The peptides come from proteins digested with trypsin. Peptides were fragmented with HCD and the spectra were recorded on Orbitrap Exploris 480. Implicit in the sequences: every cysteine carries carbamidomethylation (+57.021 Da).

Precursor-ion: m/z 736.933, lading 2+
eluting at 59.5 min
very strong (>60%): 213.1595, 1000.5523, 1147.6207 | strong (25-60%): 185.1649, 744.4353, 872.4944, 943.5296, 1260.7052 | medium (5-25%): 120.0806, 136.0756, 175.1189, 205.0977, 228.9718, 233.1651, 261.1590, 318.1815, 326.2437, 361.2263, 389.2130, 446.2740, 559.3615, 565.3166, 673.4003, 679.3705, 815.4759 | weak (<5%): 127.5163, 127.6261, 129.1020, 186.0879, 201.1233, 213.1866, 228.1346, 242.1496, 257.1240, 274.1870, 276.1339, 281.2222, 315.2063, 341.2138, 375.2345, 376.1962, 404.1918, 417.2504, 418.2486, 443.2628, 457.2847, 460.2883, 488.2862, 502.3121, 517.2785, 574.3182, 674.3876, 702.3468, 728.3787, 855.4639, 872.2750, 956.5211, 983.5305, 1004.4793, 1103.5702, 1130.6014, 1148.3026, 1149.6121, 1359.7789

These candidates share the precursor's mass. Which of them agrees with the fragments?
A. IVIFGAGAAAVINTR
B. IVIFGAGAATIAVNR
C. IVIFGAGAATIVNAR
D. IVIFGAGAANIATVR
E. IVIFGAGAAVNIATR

D, i.e. IVIFGAGAANIATVR.

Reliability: 0.99
Explained peaks:
mz,ion
1000.5523,y11
213.1595,b2
1147.6207,y12
872.4944,y9
185.1649,a2
1260.7052,y13
943.5296,y10
744.4353,y7
326.2437,b3
233.1651,int IF-CO
120.0806,immonium F
815.4759,y8
175.1189,y1
318.1815,int IFG
673.4003,y6
261.1590,int IF
446.2740,y4
205.0977,int FG
559.3615,y5
375.2345,y3
276.1339,int FGA
417.2504,int VIFG
574.3182,y12^2
983.5305,y11-NH3
257.1240,int AAN
1130.6014,y12-NH3
855.4639,y9-NH3
274.1870,y2
186.0879,int AN
201.1233,int TV
1359.7789,y14
228.1346,int NI